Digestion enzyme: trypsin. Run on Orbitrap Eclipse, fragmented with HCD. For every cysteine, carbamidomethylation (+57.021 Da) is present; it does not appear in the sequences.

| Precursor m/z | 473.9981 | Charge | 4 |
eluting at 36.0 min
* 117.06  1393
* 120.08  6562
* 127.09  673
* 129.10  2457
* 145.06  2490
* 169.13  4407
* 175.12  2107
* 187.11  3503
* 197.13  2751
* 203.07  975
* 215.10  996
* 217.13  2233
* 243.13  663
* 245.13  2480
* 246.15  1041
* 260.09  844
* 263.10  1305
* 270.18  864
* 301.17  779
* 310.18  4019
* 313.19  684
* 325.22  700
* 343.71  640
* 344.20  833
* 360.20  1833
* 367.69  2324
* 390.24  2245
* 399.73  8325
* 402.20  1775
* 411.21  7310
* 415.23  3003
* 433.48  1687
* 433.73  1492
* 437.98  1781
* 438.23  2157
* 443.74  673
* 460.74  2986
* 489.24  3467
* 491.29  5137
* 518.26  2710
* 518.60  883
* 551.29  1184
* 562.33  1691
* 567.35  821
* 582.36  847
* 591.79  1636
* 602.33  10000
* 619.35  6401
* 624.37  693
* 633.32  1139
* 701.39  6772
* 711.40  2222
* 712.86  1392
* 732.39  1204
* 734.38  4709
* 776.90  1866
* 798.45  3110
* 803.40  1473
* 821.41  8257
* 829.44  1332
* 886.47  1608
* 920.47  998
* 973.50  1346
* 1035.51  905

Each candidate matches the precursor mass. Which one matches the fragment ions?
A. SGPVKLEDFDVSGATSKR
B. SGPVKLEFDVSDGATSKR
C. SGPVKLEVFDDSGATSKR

SGPVKLEFDVSDGATSKR, option B. Matches among the b and y ions: 18 for A, 23 for B and 17 for C.

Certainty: 99%
Annotation: {"a2": 117.06, "Imm-F": 120.08, "b2": 145.06, "PV-CO internal": 169.13, "y1": 175.12, "VS internal": 187.11, "PV internal": 197.13, "SD internal": 203.07, "DV internal": 215.10, "LE internal": 243.13, "y4^2+": 246.15, "SDG internal": 260.09, "FD internal": 263.10, "y6-H2O^2+": 301.17, "y6^2+": 310.18, "PVK internal": 325.22, "y7^2+": 367.69, "y3": 390.24, "y8-H2O^2+": 402.20, "y8^2+": 411.21, "y16^4+": 437.98, "y16^4+ isotope": 438.23, "y9^2+": 460.74, "y4": 491.29, "y10^2+": 518.26, "y15^3+": 551.29, "y5": 562.33, "PVKLE internal": 567.35, "b6": 582.36, "y11^2+": 591.79, "y6-NH3": 602.33, "y6": 619.35, "b7": 711.40, "y13^2+": 712.86, "y7": 734.38, "y14^2+": 776.90, "y8-H2O": 803.40, "y8": 821.41, "y9": 920.47, "b9": 973.50, "y10": 1035.51}
Probable co-eluting peptide: FPVLEGQR (2+), giving b2 245.13, b3 344.20, y3 360.20, y4 489.24, y6 701.39, y7 798.45